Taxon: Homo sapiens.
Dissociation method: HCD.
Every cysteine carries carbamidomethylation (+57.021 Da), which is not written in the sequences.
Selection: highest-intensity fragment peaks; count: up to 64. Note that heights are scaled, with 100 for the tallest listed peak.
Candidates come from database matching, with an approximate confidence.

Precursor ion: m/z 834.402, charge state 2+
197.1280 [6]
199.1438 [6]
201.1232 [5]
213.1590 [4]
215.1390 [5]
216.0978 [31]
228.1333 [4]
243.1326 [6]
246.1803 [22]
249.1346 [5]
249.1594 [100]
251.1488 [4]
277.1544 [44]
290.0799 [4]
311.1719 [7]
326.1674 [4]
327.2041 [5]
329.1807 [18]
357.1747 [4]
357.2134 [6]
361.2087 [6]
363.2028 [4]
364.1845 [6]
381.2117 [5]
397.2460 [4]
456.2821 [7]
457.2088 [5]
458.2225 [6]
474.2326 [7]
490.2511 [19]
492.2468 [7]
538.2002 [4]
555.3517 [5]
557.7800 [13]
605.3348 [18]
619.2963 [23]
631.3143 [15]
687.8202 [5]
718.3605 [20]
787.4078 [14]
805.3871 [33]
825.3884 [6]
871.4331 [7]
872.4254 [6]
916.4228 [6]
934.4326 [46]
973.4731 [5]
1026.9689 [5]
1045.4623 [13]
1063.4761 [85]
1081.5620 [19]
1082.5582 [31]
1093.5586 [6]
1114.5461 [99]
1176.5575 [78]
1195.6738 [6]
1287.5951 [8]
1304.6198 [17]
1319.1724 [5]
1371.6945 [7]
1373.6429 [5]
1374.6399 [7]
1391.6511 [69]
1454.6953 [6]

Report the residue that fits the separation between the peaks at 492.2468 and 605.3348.
Taking the difference yields 113.0880, in agreement with leucine or isoleucine (L/I), residue mass 113.0841.

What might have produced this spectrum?
YLSQLEESVEEDVK - 0.99

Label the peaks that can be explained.
LS internal (201.12) | LE-CO internal (215.14) | SQ internal (216.10) | LE internal (243.13) | y2 (246.18) | a2 (249.16) | b2 (277.15) | LSQ-H2O internal (311.17) | LSQ internal (329.18) | y3 (361.21) | b3 (364.18) | SQLE internal (458.22) | b4-H2O (474.23) | y4 (490.25) | b4 (492.25) | b5 (605.33) | y5 (619.30) | y12-NH3(2+) (687.82) | y6 (718.36) | y7 (805.39) | precursor-H2O(2+) (825.39) | y8-H2O (916.42) | y8 (934.43) | y9-H2O (1045.46) | y9 (1063.48) | y10 (1176.56) | y11-NH3 (1287.60) | y11 (1304.62) | y12-H2O (1373.64) | y12-NH3 (1374.64) | y12 (1391.65)

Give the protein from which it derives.
Receptor-interacting serine/threonine-protein kinase 1 (RIPK1, Q13546), residues 289 to 302.

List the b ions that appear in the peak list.
b2, b3, b4 and b5.

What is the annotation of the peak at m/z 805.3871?
m/z 805.3871 is labelled y7, which refers to the last 7 residues (SVEEDVK), charge 1+.

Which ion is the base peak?
The signal at m/z 249.1594 is annotated a2: the first 2 residues (YL), charge 1+, minus CO.